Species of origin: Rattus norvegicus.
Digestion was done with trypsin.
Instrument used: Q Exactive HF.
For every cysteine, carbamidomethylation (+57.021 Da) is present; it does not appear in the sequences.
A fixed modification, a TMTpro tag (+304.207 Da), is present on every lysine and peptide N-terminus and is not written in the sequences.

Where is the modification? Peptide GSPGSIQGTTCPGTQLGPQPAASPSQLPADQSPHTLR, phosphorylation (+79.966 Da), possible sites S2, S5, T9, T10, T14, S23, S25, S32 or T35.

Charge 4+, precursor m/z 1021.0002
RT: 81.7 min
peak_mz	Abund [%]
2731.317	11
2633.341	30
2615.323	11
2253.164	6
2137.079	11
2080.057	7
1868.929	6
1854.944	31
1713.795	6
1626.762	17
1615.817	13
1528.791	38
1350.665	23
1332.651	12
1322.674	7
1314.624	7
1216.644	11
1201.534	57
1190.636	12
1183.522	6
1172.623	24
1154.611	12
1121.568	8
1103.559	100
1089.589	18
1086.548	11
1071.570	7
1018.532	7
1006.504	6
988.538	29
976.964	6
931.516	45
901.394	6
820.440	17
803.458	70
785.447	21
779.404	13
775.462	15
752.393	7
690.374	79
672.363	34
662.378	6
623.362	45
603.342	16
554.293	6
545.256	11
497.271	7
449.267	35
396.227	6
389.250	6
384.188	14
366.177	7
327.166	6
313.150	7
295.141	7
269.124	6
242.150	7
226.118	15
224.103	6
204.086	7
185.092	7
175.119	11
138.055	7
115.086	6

Modification site S32, peptide GSPGSIQGTTCPGTQLGPQPAASPSQLPADQS[Phospho]PHTLR. Ion(s) y3 at 389.250 and y5 at 623.362: match for S32, no match for T35. The modification must be on S32, not on S25, to fit y10 at 1201.534 and y11 at 1314.624. Agreement with y10 at 1201.534, y11 at 1314.624 and y14 at 1626.762 is found for S32 but not for S23.

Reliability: 0.99
Ion assignments: y1 175.119, int SP 185.092, int PQ 226.118, int IQ 242.150, int PSQ-H2O 295.141, int PSQ 313.150, int PAAS 327.166, int PGTQ 384.188, y3 389.250, int QLGP 396.227, b2 449.267, int PGTQL 497.271, int PGTQLG 554.293, b4 603.342, y5 623.362, a5 662.378, b5-H2O 672.363, b5 690.374, a6 775.462, b6-H2O 785.447, b6 803.458, y7-H3PO4 820.440, y7-NH3 901.394, b7 931.516, y18++ 976.964, b8 988.538, y9-H3PO4 1006.504, b9-H2O 1071.570, b9 1089.589, y10-H3PO4 1103.559, b10-H2O 1172.623, y10-H2O 1183.522, b10 1190.636, y10 1201.534, y11-H3PO4 1216.644, y11 1314.624, a11 1322.674, b11-H2O 1332.651, b11 1350.665, y14-H3PO4 1528.791, y15-H3PO4 1615.817, y14 1626.762, y15 1713.795, y18-H3PO4 1854.944, y20-H3PO4 2080.057, y21-H3PO4 2137.079, y26-H3PO4 2633.341, y26 2731.317